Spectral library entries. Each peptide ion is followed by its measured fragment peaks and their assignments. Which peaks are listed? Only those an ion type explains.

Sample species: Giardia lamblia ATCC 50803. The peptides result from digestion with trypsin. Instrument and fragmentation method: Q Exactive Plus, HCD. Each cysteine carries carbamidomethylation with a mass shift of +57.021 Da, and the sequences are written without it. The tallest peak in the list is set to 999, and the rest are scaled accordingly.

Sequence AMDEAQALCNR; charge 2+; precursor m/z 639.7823
Peak: 101.071, Intensity: 565 [Q immonium]
Peak: 102.055, Intensity: 564 [E immonium]
Peak: 133.043, Intensity: 660 [C(cam) immonium]
Peak: 175.090, Intensity: 464 [a2]
Peak: 175.119, Intensity: 707 [y1]
Peak: 449.194, Intensity: 299 [y3]
Peak: 633.315, Intensity: 503 [y5]
Peak: 761.374, Intensity: 498 [y6]
Peak: 832.403, Intensity: 999 [y7]
Peak: 1076.481, Intensity: 416 [y9]
How sure: 99%

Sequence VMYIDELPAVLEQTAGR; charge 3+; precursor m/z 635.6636
Peak: 136.076, Intensity: 642 [Y immonium]
Peak: 169.097, Intensity: 246 [internal PA]
Peak: 203.121, Intensity: 369 [a2]
Peak: 231.116, Intensity: 248 [b2]
Peak: 232.141, Intensity: 199 [y2]
Peak: 243.134, Intensity: 226 [internal EL]
Peak: 245.077, Intensity: 184 [internal DE]
Peak: 268.166, Intensity: 342 [internal PAV]
Peak: 303.177, Intensity: 206 [y3]
Peak: 340.187, Intensity: 428 [internal ELP]
Peak: 358.160, Intensity: 256 [internal IDE]
Peak: 394.181, Intensity: 111 [b3]
Peak: 404.225, Intensity: 240 [y4]
Peak: 521.288, Intensity: 271 [y10^2+]
Peak: 532.284, Intensity: 701 [y5]
Peak: 661.327, Intensity: 999 [y6]
Peak: 751.335, Intensity: 252 [b6]
Peak: 774.409, Intensity: 809 [y7]
Peak: 864.415, Intensity: 247 [b7]
Peak: 873.478, Intensity: 258 [y8]
Peak: 944.511, Intensity: 219 [y9]
Peak: 1041.572, Intensity: 661 [y10]
How sure: 99%